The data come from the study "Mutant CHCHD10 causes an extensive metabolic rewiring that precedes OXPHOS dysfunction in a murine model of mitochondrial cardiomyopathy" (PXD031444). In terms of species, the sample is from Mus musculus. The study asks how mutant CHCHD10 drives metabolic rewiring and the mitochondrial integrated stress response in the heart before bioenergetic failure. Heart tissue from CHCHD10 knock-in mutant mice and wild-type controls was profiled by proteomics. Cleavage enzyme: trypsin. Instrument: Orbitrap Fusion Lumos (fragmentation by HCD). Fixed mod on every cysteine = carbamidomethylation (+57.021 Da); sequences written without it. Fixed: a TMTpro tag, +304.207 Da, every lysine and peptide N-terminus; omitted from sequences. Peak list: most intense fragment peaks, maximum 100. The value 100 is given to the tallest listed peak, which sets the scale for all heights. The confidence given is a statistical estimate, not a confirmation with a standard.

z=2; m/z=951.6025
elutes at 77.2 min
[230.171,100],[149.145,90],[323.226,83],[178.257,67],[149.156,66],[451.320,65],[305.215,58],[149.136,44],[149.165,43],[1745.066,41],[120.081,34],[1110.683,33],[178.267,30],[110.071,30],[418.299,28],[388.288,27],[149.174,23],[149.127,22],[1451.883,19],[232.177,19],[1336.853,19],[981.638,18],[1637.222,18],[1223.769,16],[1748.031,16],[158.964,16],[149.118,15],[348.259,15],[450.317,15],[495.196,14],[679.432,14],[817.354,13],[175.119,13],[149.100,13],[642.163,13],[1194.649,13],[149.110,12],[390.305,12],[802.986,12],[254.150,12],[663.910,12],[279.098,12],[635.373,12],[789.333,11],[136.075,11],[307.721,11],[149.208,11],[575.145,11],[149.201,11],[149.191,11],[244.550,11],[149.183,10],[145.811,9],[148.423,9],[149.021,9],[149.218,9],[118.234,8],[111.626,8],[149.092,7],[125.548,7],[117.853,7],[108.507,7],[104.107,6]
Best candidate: LMKEILDK
Reliability: 0.95
Molecular formula: C68[13C]21H155N13[15N]6O22S
Calculated monoisotopic mass: 1901.1841 Da
Precursor error: +3.3 ppm
Bonds covered: 6 of 7
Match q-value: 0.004
Observed mass: 1901.190 Da
Annotated peaks: 305.22 intact tag | 390.31 a1 | 418.30 b1 | 451.32 y1 | 679.43 y3 | 981.64 b3 | 1110.68 b4 | 1223.77 b5 | 1336.85 b6 | 1451.88 b7